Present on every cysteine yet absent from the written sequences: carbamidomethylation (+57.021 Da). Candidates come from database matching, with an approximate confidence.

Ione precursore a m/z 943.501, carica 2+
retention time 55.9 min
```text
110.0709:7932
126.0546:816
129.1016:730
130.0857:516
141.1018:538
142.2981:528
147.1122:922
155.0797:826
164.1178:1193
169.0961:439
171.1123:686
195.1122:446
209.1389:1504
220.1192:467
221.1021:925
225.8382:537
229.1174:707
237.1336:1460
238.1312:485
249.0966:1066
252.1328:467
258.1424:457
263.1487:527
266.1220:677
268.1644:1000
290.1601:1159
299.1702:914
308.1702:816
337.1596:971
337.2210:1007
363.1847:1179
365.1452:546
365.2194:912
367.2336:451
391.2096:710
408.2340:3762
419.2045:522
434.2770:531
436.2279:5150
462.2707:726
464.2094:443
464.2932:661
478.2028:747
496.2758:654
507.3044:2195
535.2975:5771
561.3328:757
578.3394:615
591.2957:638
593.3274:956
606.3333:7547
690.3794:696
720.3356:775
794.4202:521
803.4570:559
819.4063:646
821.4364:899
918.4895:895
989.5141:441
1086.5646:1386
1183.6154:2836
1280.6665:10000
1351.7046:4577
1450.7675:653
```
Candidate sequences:
1) VAQHVAPPPGIVEIDSEK (confidence 99%)
Modified residues: none
Calculated monoisotopic mass: 1884.9945 Da
Intensity explained: 84%
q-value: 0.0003
From protein: AT-rich interactive domain-containing protein 2 (ARID2, Q68CP9)
Residues: 505-522
Taxon: Homo sapiens
Order taken from the database: V1-A2, G10-I11, I14-D15, S16-E17
Peak identities:
1280.6665 y12
110.0709 H immonium
606.3333 b6
535.2975 b5
436.2279 b4
1351.7046 y13
408.2340 a4
1183.6154 y11
507.3044 a5
209.1389 internal HV-CO
237.1336 internal HV
1086.5646 y10
363.1847 y3
268.1644 internal VAP
337.1596 internal AQH
593.3274 internal PPGIVE
147.1122 y1
299.1702 b3
365.2194 internal VAPP
155.0797 internal PG
308.1702 internal HVA
720.3356 y6
561.3328 internal PPPGIV
129.1016 y1-H2O
462.2707 internal PPPGI
229.1174 internal VE
171.1123 b2
266.1220 internal QH
496.2758 internal PGIVE
1450.7675 y14
819.4063 y7
591.2957 y5
578.3394 a6
141.1018 internal AP-CO
419.2045 b4-NH3
794.4202 y15²⁺
130.0857 y1-NH3
238.1312 internal QH-CO
252.1328 internal PPG
258.1424 y2-H2O
367.2336 internal PGIV
195.1122 internal PP
989.5141 y9
169.0961 internal AP

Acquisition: In terms of species, the sample is from Homo sapiens. Recorded for this sample: strain: Expi293F; material: purified recombinant PBAF complex bound to acetylated nucleosome; treatment: DSS cross-linking with ADP-BeF3. The enzyme used for digestion was trypsin. Measured on Q Exactive (HCD).